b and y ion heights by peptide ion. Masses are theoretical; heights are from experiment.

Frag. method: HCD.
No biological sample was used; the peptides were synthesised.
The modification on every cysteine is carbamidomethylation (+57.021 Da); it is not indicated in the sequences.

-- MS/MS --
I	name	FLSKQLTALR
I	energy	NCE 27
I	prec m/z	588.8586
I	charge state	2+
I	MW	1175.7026
175.119 | 0.17 <y1>
261.160 | 0.32 <b2>
288.203 | 0.03 <y2>
348.192 | 0.12 <b3>
359.240 | 0.07 <y3>
415.266 | 0.18 <y7²⁺>
458.782 | 1.00 <y8²⁺>
460.288 | 0.21 <y4>
476.287 | 0.06 <b4>
515.324 | 0.31 <y9²⁺>
573.372 | 0.41 <y5>
604.345 | 0.14 <b5>
701.430 | 0.83 <y6>
717.429 | 0.07 <b6>
818.477 | 0.03 <b7>
829.525 | 0.19 <y7>
889.514 | 0.02 <b8>
916.557 | 0.87 <y8>
1002.598 | 0.04 <b9>
1029.641 | 0.03 <y9>

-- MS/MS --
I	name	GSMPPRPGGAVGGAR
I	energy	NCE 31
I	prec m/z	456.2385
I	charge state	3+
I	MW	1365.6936
145.061 | 0.01 <b2>
175.119 | 0.04 <y1>
230.137 | 0.01 <y5²⁺>
276.101 | 0.01 <b3>
303.178 | 0.01 <y3>
360.199 | 0.04 <y4>
371.204 | 0.01 <y9²⁺>
449.254 | 0.03 <y10²⁺>
459.267 | 0.01 <y5>
497.781 | 0.34 <y11²⁺>
546.307 | 1.00 <y12²⁺>
587.326 | 0.01 <y7>
611.827 | 0.08 <y13²⁺>
741.400 | 0.04 <y9>
908.441 | 0.01 <b10>

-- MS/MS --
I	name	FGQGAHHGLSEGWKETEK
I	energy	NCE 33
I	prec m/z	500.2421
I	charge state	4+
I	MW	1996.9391
147.113 | 0.56 <y1>
205.097 | 0.42 <b2>
276.155 | 0.12 <y2>
317.674 | 0.08 <y5²⁺>
333.156 | 0.03 <b3>
377.203 | 0.29 <y3>
396.680 | 0.03 <b8²⁺>
410.714 | 0.07 <y6²⁺>
439.224 | 0.49 <y7²⁺>
461.214 | 0.03 <b5>
467.565 | 0.17 <y12³⁺>
496.738 | 0.02 <b10²⁺>
503.746 | 0.10 <y8²⁺>
506.246 | 0.50 <y4>
513.251 | 0.14 <y13³⁺>
536.930 | 0.03 <y14³⁺>
547.262 | 0.27 <y9²⁺>
555.938 | 0.41 <y15³⁺>
589.771 | 0.03 <b12²⁺>
598.273 | 0.09 <b6>
603.804 | 0.04 <y10²⁺>
617.631 | 1.00 <y17³⁺>
617.952 | 0.97 <b17³⁺>
632.314 | 0.41 <y11²⁺>
634.341 | 0.50 <y5>
700.844 | 0.58 <y12²⁺>
769.373 | 0.25 <y13²⁺>
804.892 | 0.04 <y14²⁺>
820.420 | 0.12 <y6>
833.403 | 0.65 <y15²⁺>
861.903 | 0.03 <b16²⁺>
877.441 | 0.38 <y7>
1006.484 | 0.17 <y8>
1093.516 | 0.25 <y9>
1206.600 | 0.03 <y10>
1263.622 | 0.13 <y11>
1400.680 | 0.03 <y12>

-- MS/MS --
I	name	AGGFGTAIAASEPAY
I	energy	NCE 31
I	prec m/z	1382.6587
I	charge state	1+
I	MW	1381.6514
182.081 | 0.03 <y1>
186.087 | 0.03 <b3>
253.118 | 0.12 <y2>
333.156 | 0.11 <b4>
350.171 | 1.00 <y3>
390.177 | 0.11 <b5>
479.214 | 0.04 <y4>
491.225 | 0.31 <b6>
562.262 | 0.71 <b7>
566.246 | 0.01 <y5>
637.283 | 0.01 <y6>
675.346 | 0.44 <b8>
708.320 | 0.05 <y7>
746.383 | 0.37 <b9>
817.420 | 0.17 <b10>
821.404 | 0.02 <y8>
904.452 | 0.05 <b11>
1033.495 | 0.03 <b12>

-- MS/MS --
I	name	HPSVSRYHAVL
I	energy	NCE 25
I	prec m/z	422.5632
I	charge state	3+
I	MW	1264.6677
132.102 | 0.17 <y1>
231.170 | 0.10 <y2>
235.119 | 0.11 <b2>
332.680 | 0.01 <b6²⁺>
414.212 | 0.09 <b7²⁺>
482.741 | 0.50 <b8²⁺>
516.285 | 0.01 <y9²⁺>
518.260 | 1.00 <b9²⁺>
564.812 | 0.26 <y10²⁺>
567.794 | 0.28 <b10²⁺>
827.416 | 0.03 <b7>
845.463 | 0.02 <y7>
1031.563 | 0.01 <y9>

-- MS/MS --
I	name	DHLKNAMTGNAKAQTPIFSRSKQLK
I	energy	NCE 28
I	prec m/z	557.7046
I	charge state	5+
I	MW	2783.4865
147.113 | 0.16 <y1>
253.093 | 0.22 <b2>
260.197 | 0.03 <y2>
340.180 | 0.08 <b6²⁺>
366.177 | 0.08 <b3>
401.912 | 0.02 <y10³⁺>
405.700 | 0.10 <b7²⁺>
456.224 | 0.05 <b8²⁺>
494.272 | 0.03 <b4>
497.296 | 0.03 <y8²⁺>
527.932 | 0.02 <b15³⁺>
568.337 | 0.04 <y15³⁺>
577.275 | 0.04 <b11²⁺>
602.364 | 0.29 <y10²⁺>
603.382 | 0.03 <y5>
606.351 | 0.11 <y16³⁺>
608.315 | 0.03 <b5>
625.358 | 0.41 <y17³⁺>
652.888 | 0.11 <y11²⁺>
659.041 | 1.00 <y18³⁺>
679.352 | 0.08 <b6>
702.721 | 0.15 <y19³⁺>
716.917 | 0.08 <y12²⁺>
726.400 | 0.08 <y20³⁺>
752.436 | 0.18 <y13²⁺>
764.414 | 0.08 <y21³⁺>

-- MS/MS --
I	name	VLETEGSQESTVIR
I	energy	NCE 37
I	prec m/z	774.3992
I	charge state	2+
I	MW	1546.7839
175.119 | 0.34 <y1>
213.160 | 0.64 <b2>
288.203 | 0.15 <y2>
342.202 | 0.09 <b3>
387.271 | 0.09 <y3>
416.730 | 0.01 <y7²⁺>
443.250 | 0.03 <b4>
488.319 | 0.10 <y4>
575.351 | 0.41 <y5>
704.394 | 0.29 <y6>
832.452 | 0.23 <y7>
919.484 | 0.27 <y8>
976.506 | 1.00 <y9>
1105.548 | 0.43 <y10>
1206.596 | 0.54 <y11>
1335.639 | 0.36 <y12>
1448.723 | 0.03 <y13>